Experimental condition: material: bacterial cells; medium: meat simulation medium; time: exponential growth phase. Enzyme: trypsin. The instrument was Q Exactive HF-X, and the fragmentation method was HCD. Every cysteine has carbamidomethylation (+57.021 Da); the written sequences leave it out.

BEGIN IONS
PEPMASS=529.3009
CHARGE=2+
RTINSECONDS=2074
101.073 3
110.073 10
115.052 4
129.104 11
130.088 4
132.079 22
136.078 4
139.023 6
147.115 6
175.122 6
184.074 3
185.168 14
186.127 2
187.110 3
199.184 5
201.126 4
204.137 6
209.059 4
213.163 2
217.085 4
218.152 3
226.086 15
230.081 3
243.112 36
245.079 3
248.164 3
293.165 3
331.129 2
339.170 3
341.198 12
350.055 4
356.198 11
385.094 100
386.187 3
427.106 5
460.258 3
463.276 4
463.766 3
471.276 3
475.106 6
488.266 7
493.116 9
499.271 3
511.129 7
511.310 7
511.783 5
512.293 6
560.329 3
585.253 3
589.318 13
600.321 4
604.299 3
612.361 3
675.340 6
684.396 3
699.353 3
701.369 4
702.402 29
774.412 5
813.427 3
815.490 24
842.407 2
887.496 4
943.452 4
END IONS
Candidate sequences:
* NQILTFHGK | almost certain, 99%
Mods: none
Share of listed intensity explained: 42%
Bond coverage: 7 of 8
From protein: Coproporphyrinogen III oxidase (hemG, A0A7Z8CYB0)
Measured neutral mass: 1056.587 Da
Fragment matches: 147.115 -> y(1), 204.137 -> y(2), 341.198 -> y(3), 488.266 -> y(4), 589.318 -> y(5), 702.402 -> y(6), 815.490 -> y(7), 243.112 -> b(2), 356.198 -> b(3), 129.104 -> y(1)-18, 130.088 -> y(1)-17, 186.127 -> y(2)-18, 187.110 -> y(2)-17, 684.396 -> y(6)-18, 463.276 -> y(8)-18^2+, 463.766 -> y(8)-17^2+, 226.086 -> b(2)-17, 339.170 -> b(3)-17, 386.187 -> int TFH, 499.271 -> int LTFH, 101.073 -> imm. Q, 110.073 -> imm. H
Probably mixed in: M[Oxidation]TAQHILVADEAAAK, 3+, precursor 528.95. Ions: 218.152 -> y(2), 585.253 -> b(5), 604.299 -> y(6), 675.340 -> y(7), 774.412 -> y(8), 887.496 -> y(9)